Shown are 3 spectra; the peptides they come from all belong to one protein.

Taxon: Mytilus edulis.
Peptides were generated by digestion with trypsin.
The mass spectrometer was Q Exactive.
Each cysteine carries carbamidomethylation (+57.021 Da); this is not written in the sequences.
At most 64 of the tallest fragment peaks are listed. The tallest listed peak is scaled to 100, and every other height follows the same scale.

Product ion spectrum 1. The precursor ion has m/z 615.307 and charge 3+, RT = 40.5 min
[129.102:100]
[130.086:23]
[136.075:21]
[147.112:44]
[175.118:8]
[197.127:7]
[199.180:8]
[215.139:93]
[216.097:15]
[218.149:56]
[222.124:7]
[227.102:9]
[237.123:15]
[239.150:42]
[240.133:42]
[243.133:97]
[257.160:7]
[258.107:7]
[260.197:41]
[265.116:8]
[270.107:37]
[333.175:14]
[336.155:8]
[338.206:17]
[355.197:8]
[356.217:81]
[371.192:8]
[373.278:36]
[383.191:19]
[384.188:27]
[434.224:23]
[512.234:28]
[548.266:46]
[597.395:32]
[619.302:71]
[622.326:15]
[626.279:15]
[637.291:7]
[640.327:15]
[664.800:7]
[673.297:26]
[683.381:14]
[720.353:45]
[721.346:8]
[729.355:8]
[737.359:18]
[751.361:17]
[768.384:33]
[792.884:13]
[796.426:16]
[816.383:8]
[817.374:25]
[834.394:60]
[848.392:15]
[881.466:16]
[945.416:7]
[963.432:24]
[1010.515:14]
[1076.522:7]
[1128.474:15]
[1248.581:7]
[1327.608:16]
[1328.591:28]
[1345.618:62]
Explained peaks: [(147.112, "y1"), (218.149, "y2"), (333.175, "y3"), (434.224, "y4"), (548.266, "y5"), (619.302, "y6"), (720.353, "y7"), (834.394, "y8"), (963.432, "y9"), (1076.522, "y10"), (1248.581, "y12"), (1345.618, "y13"), (737.359, "y14^2+"), (243.133, "b2"), (371.192, "b3"), (768.384, "b7"), (881.466, "b8"), (1010.515, "b9"), (129.102, "y1-18"), (130.086, "y1-17"), (816.383, "y8-18"), (817.374, "y8-17"), (945.416, "y9-18"), (1327.608, "y13-18"), (1328.591, "y13-17"), (664.800, "y13-17^2+"), (792.884, "y15-17^2+"), (751.361, "b7-17"), (215.139, "a2"), (216.097, "internal-NT"), (257.160, "internal-QK"), (258.107, "internal-EQ"), (270.107, "internal-PGD"), (383.191, "internal-PGDL"), (512.234, "internal-PGDLE"), (626.279, "internal-PGDLEN")]
Putative IDs:
* IEQKPGDLENTANTDAK - 99%

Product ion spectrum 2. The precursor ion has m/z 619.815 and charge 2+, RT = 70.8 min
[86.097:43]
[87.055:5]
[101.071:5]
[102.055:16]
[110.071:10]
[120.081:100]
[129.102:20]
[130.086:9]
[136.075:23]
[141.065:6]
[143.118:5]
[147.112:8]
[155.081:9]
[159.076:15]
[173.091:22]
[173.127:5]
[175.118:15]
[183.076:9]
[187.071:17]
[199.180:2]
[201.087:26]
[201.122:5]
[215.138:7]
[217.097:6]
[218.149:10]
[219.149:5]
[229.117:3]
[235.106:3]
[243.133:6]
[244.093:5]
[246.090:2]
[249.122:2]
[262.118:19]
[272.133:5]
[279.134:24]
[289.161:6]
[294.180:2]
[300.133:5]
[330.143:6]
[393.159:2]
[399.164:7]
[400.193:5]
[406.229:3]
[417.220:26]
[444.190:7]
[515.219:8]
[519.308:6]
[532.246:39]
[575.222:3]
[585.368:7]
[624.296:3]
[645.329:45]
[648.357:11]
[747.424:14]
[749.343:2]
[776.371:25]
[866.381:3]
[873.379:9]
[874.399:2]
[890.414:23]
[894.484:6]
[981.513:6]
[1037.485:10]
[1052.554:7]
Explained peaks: [(147.112, "y1"), (218.149, "y2"), (406.229, "y4"), (519.308, "y5"), (648.357, "y6"), (747.424, "y7"), (894.484, "y8"), (981.513, "y9"), (1052.554, "y10"), (187.071, "b2"), (129.102, "y1-18"), (130.086, "y1-17"), (201.122, "y2-17"), (159.076, "a2"), (86.097, "Imm-L/I"), (102.055, "Imm-E"), (120.081, "Imm-F")]
Putative IDs:
* GEASFVELSTAK - 99%
Further peaks fit a co-eluting peptide: EAFNMIDQNR, 2+, precursor 619.29. Ions: y1 175.118, b2 201.087, y2 289.161, y3 417.220, y4 532.246, y5 645.329, y6 776.371, y7 890.414, y8 1037.485

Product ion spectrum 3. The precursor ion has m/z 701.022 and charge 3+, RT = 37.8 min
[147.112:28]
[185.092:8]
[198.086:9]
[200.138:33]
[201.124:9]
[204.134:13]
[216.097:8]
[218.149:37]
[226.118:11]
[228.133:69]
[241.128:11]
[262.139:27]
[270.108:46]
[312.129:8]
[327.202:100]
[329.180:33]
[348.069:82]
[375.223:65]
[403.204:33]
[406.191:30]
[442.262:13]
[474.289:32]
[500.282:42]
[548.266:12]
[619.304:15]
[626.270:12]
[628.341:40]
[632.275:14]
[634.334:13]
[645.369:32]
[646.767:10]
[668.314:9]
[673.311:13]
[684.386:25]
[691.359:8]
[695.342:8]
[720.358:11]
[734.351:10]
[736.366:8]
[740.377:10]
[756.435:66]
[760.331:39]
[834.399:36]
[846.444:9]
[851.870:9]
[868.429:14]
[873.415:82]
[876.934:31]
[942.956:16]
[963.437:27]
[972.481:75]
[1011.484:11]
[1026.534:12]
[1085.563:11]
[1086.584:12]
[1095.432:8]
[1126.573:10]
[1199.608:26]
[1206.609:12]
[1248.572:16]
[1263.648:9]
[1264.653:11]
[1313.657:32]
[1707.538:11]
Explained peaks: [(147.112, "y1"), (218.149, "y2"), (548.266, "y5"), (619.304, "y6"), (720.358, "y7"), (834.399, "y8"), (963.437, "y9"), (1248.572, "y12"), (673.311, "y13^2+"), (500.282, "b4"), (628.341, "b5"), (756.435, "b6"), (634.334, "b11^2+"), (691.359, "b12^2+"), (200.138, "y2-18"), (201.124, "y2-17"), (241.128, "b2-17"), (695.342, "p-17^3+"), (270.108, "internal-PGD")]
Putative IDs:
* TRIEQKPGDLENTANTDAK - 99%

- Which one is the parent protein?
  NRCAM (MEDL_67310, A0A8S3VFB3).